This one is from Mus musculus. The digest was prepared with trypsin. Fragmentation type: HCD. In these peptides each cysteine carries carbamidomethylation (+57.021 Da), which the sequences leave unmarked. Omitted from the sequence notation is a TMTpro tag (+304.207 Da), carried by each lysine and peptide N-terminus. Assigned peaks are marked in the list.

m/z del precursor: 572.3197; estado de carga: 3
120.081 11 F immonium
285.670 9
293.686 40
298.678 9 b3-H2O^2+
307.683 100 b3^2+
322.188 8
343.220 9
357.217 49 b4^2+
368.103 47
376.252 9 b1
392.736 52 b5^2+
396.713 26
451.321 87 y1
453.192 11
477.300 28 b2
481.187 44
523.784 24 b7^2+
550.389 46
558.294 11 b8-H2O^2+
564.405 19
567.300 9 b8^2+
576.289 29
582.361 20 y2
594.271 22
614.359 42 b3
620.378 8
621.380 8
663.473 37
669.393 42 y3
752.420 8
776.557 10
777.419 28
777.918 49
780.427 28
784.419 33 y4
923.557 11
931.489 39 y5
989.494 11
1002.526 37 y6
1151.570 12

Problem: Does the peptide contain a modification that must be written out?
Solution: The answer is no.

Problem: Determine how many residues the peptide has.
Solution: 10 residues long.

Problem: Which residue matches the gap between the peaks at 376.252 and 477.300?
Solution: The separation is 101.048, consistent with threonine (T) at residue mass 101.048.

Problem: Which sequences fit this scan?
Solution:
#1 ATHVAFDSMK (99%)

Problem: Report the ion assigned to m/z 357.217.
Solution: The signal at m/z 357.217 is annotated b4^2+: the first 4 residues (ATHV), charge 2+.

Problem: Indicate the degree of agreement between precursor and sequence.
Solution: The calculated m/z is 572.3196, so the error is +0.2 ppm.

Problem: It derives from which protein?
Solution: 1-acyl-sn-glycerol-3-phosphate acyltransferase epsilon (Agpat5, Q9D1E8), residues 210 to 219.